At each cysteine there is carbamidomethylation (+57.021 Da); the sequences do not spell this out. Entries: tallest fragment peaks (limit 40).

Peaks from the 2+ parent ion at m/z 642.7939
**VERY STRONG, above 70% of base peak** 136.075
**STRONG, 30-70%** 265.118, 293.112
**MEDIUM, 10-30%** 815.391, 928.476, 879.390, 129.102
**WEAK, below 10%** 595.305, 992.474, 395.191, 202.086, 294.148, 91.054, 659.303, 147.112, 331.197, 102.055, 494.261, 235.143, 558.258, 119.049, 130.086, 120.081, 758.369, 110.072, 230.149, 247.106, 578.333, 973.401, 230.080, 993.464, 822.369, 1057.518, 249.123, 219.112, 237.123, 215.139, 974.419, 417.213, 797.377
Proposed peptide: YELGYTYTM[+15.9949]K
Confidence in the match: high, 99%
Runners-up: none in contention
Modified residues: oxidation on M9
Calculated monoisotopic mass: 1283.5744 Da
Precursor mass error: -0.9 ppm
Matched intensity: 82%
Backbone bonds with an ion: 8 of 9
Measured neutral mass: 1283.573 Da
Ion assignments: 102.055 E immonium, 129.102 y1-H2O, 130.086 y1-NH3, 136.075 Y immonium, 147.112 y1, 230.149 y2-CH4SO, 265.118 a2, 293.112 b2, 294.148 y2, 331.197 y3-CH4SO, 395.191 y3, 494.261 y4-CH4SO, 558.258 y4, 595.305 y5-CH4SO, 659.303 y5, 758.369 y6-CH4SO, 815.391 y7-CH4SO, 822.369 y6, 879.390 y7, 928.476 y8-CH4SO, 992.474 y8, 1057.518 y9-CH4SO

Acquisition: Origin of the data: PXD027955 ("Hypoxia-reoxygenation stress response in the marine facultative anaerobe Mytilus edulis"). The sample was obtained from Mytilus edulis. The digestion used trypsin. Acquisition was done on Q Exactive.